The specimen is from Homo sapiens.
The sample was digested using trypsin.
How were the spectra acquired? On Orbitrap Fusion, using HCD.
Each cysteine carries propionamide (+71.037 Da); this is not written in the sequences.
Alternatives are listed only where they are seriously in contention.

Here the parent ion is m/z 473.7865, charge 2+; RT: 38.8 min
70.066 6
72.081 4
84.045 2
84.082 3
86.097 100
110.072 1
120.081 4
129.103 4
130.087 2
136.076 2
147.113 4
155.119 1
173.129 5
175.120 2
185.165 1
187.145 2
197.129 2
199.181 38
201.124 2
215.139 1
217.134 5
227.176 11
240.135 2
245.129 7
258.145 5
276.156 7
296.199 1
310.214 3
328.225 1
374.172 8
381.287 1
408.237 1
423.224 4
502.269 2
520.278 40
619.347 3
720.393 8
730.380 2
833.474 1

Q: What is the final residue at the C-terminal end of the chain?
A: Lysine (K)

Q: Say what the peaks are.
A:
immonium P	70.066
immonium V	72.081
immonium E-18	84.045
immonium K-17	84.082
immonium L/I	86.097
immonium F	120.081
y1-18	129.103
y1-17	130.087
y1	147.113
TV-28 internal	173.129
LT-28 internal	187.145
VP internal	197.129
a2	199.181
TV internal	201.124
LT internal	215.139
PF-28 internal	217.134
b2	227.176
PF internal	245.129
y2-18	258.145
y2	276.156
b3-18	310.214
b3	328.225
PFE internal	374.172
y7-18(2+)	408.237
y3	423.224
y4-18	502.269
y4	520.278
y5	619.347
y6	720.393
y7	833.474

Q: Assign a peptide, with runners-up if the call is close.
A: LLTVPFEK
Match confidence: 99%

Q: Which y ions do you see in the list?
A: y1, y2, y3, y4, y5, y6 and y7.

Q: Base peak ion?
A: m/z 86.097: immonium L/I, the immonium ion of leucine or isoleucine.

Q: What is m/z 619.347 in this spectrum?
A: The m/z 619.347 peak is y5, meaning the last 5 residues (VPFEK), charge 1+.

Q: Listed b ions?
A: b2 and b3.